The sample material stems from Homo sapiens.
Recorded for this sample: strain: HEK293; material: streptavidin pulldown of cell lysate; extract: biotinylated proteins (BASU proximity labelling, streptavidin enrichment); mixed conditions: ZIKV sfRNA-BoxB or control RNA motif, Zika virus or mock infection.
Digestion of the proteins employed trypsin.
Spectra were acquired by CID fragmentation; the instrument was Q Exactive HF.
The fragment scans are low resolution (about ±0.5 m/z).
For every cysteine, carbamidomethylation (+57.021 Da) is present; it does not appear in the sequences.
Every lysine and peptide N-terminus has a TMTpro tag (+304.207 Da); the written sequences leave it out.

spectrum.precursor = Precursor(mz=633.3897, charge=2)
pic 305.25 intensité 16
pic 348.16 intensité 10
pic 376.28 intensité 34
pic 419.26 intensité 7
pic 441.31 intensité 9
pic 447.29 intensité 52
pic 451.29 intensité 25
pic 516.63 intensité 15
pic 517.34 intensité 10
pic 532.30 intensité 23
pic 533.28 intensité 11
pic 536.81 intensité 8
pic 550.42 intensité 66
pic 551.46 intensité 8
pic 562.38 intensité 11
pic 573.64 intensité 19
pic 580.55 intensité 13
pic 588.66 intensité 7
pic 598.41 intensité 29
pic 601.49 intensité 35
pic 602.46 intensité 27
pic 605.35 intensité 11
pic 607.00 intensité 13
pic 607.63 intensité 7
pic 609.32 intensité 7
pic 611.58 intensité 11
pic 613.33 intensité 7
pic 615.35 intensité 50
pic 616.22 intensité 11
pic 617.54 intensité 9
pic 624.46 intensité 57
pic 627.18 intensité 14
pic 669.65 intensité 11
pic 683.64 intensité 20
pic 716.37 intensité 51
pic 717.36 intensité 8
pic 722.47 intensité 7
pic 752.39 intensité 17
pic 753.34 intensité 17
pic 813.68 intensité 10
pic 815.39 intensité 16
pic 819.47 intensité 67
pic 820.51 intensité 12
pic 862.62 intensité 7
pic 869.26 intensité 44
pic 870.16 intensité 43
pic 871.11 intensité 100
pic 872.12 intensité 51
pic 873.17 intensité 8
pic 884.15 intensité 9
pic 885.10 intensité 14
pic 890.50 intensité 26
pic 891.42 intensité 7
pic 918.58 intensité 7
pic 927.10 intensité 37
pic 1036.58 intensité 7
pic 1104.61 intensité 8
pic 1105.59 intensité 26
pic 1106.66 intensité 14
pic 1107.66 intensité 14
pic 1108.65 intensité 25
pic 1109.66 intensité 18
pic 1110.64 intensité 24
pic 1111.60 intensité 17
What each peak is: 348.16 is a1 | 376.28 is b1 | 419.26 is a2 | 447.29 is b2 | 451.29 is y1 | 532.30 is y2-H2O | 550.42 is y2 | 551.46 is y2 iso1 | 601.49 is b4 | 624.46 is p-H2O++ | 716.37 is b5 | 717.36 is b5 iso1 | 722.47 is y4 | 815.39 is b6 | 819.47 is y5 | 820.51 is y5 iso1 | 890.50 is y6 | 891.42 is y6 iso1
Call: AAPGDVK
Est. probability: 99%
Monoisotopic mass: 1264.7636 Da
From protein: Fibrosin-1-like protein (FBRSL1, Q9HCM7)
Position in protein: 850-856
Species: Homo sapiens